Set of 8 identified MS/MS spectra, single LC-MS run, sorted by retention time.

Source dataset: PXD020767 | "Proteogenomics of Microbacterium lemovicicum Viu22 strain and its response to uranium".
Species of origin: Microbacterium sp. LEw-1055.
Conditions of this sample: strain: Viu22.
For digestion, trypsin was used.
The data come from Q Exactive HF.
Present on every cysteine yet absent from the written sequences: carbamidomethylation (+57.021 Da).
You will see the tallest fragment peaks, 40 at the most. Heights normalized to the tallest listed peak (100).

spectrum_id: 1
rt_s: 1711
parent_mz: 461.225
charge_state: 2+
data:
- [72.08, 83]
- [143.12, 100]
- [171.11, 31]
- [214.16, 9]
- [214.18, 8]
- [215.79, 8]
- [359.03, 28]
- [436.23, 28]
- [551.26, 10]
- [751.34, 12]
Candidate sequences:
1) AVAEDGGFR, probability 0.90
PTMs: none | Calculated monoisotopic mass: 920.4352 Da | Measured neutral mass: 920.435 Da
Identified fragments: {"imm(V)": 72.08, "a2": 143.12, "b2": 171.11, "a3": 214.16, "y4": 436.23, "y5": 551.26, "y7": 751.34}

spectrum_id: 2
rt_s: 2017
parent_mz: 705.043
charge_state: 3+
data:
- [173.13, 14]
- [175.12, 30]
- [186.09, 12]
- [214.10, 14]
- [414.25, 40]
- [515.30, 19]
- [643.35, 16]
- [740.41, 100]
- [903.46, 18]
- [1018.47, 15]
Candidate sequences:
1) ISTAGRPIGGGKDYPQTPAAR, probability 0.90
PTMs: none | Calculated monoisotopic mass: 2112.1076 Da | Measured neutral mass: 2112.107 Da
Identified fragments: {"a2": 173.13, "y1": 175.12, "y4": 414.25, "y5": 515.30, "y6": 643.35, "y7": 740.41, "y8": 903.46}

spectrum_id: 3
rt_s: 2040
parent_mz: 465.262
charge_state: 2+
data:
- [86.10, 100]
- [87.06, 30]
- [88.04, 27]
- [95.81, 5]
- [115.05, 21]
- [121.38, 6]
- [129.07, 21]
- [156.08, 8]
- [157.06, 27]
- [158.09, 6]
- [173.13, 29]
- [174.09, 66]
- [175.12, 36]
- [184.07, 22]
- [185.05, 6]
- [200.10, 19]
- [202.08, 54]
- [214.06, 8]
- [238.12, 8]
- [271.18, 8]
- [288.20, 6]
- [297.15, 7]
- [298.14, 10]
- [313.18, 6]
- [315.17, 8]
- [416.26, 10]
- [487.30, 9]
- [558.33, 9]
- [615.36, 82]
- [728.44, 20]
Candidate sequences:
1) NSLGAAQLR, probability 0.99
PTMs: none | Calculated monoisotopic mass: 928.5090 Da | Measured neutral mass: 928.509 Da
Identified fragments: {"imm(L/I)": 86.10, "a1": 87.06, "internal GA": 129.07, "y1-NH3": 158.09, "a2": 174.09, "y1": 175.12, "b2-H2O": 184.07, "b2-NH3": 185.05, "internal AQ": 200.10, "b2": 202.08, "y2-NH3": 271.18, "y2": 288.20, "b3-H2O": 297.15, "b3-NH3": 298.14, "internal AQL": 313.18, "b3": 315.17, "y3": 416.26, "y4": 487.30, "y5": 558.33, "y6": 615.36, "y7": 728.44}

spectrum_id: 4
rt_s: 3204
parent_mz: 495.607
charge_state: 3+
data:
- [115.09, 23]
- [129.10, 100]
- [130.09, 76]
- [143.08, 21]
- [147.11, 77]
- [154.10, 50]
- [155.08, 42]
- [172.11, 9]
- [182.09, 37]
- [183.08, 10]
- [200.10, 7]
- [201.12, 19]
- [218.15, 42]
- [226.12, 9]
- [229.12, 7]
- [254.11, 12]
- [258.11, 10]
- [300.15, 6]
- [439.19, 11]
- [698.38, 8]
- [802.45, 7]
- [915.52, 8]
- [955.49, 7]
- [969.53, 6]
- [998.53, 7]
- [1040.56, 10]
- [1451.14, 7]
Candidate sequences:
1) QAAADLIDREAIAK, probability 0.90
PTMs: none | Calculated monoisotopic mass: 1483.7995 Da | Measured neutral mass: 1483.799 Da
Identified fragments: {"internal AA-CO": 115.09, "y1-H2O": 129.10, "y1-NH3": 130.09, "internal AA": 143.08, "y1": 147.11, "a2": 172.11, "b2-H2O": 182.09, "b2-NH3": 183.08, "b2": 200.10, "y2-NH3": 201.12, "y2": 218.15, "internal DL": 229.12, "b3-NH3": 254.11, "internal AAD": 258.11, "internal ADL": 300.15, "b5-H2O": 439.19, "y7": 802.45, "y8": 915.52}

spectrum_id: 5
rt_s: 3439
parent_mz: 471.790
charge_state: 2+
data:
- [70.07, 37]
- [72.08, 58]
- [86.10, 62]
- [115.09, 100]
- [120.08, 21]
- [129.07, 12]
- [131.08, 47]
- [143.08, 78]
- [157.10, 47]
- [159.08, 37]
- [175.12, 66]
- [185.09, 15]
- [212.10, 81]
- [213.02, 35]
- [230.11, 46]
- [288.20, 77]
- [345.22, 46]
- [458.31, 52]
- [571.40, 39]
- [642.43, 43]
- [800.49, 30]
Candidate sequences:
1) AASAALIGIR, probability 0.99
PTMs: none | Calculated monoisotopic mass: 941.5658 Da | Measured neutral mass: 941.565 Da
Identified fragments: {"imm(L/I)": 86.10, "a2": 115.09, "internal AS-CO": 131.08, "b2": 143.08, "internal AS": 159.08, "y1": 175.12, "b3-H2O": 212.10, "b3": 230.11, "y2": 288.20, "y3": 345.22, "y4": 458.31, "y5": 571.40, "y6": 642.43, "y8": 800.49}

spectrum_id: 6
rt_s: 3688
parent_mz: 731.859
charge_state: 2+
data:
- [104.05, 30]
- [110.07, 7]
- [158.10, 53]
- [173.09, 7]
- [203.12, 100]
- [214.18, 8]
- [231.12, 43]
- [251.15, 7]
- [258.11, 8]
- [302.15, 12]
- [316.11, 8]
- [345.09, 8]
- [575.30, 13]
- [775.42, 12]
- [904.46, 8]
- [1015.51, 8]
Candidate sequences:
1) MVAEQESIADEIK, probability 0.90
PTMs: none | Calculated monoisotopic mass: 1461.7021 Da | Measured neutral mass: 1461.703 Da
Identified fragments: {"imm(M)": 104.05, "a2": 203.12, "b2": 231.12, "internal EQ": 258.11, "b3": 302.15, "y5": 575.30, "y7": 775.42, "y8": 904.46}

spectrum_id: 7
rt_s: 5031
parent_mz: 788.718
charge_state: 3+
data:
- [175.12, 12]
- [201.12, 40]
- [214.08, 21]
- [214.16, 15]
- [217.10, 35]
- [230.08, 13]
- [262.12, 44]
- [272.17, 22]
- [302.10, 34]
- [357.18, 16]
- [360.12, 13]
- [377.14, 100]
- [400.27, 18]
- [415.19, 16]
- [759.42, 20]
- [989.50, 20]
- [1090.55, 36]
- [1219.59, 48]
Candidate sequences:
1) FNDIQIGDEIETTEMVEKPR, probability 0.90
PTMs: none | Calculated monoisotopic mass: 2363.1315 Da | Measured neutral mass: 2363.132 Da
Identified fragments: {"y1": 175.12, "internal ND": 230.08, "b2": 262.12, "y2": 272.17, "internal GDE": 302.10, "internal DIQ": 357.18, "b3-NH3": 360.12, "b3": 377.14, "y3": 400.27, "y6": 759.42, "y8": 989.50, "y9": 1090.55, "y10": 1219.59}

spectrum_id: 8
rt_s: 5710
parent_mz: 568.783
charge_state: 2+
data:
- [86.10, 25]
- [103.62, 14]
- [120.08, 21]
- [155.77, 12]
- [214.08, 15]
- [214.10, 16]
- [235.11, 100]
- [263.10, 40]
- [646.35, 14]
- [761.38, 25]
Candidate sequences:
1) DFLDALDTAR, probability 0.90
PTMs: none | Calculated monoisotopic mass: 1135.5510 Da | Measured neutral mass: 1135.551 Da
Identified fragments: {"imm(L/I)": 86.10, "imm(F)": 120.08, "a2": 235.11, "b2": 263.10, "y6": 646.35, "y7": 761.38}